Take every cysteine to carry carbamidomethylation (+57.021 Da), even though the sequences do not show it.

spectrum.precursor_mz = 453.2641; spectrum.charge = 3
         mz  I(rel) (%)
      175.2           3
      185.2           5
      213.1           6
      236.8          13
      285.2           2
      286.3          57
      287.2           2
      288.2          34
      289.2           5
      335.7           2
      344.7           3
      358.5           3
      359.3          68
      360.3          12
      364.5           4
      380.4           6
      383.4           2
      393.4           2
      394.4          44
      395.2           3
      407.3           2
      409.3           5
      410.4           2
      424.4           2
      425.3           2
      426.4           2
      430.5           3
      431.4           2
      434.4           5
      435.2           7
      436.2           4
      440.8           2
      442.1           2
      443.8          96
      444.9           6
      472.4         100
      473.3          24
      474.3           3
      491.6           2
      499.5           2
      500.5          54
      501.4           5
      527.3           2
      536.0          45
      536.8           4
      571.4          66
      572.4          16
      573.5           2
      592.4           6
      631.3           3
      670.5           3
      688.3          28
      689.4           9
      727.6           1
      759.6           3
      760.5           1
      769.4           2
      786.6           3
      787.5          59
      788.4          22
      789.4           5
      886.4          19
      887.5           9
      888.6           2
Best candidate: (ac)-LQAFEGVVIAIR
ID confidence: 75%
Precursor neutral mass: 1356.770 Da
Peak annotations: 175.2 y1, 236.8 y4^2, 286.3 y5^2, 288.2 y2, 344.7 b6^2, 359.3 y3, 360.3 y3+i, 364.5 y7^2, 394.4 b7^2, 443.8 b8^2, 472.4 y4, 473.3 y4+i, 500.5 b9^2, 536.0 b10^2, 571.4 y5, 572.4 y5+i, 592.4 b11^2, 631.3 b5, 670.5 y6, 688.3 b6, 689.4 b6+i, 727.6 y7, 769.4 b7-H2O, 787.5 b7, 788.4 b7+i, 886.4 b8, 887.5 b8+i

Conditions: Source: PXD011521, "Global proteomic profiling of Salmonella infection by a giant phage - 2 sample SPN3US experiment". Protease for the digest: trypsin. Which instrument? LTQ Orbitrap Velos. The fragment scans are low resolution (about ±0.5 m/z).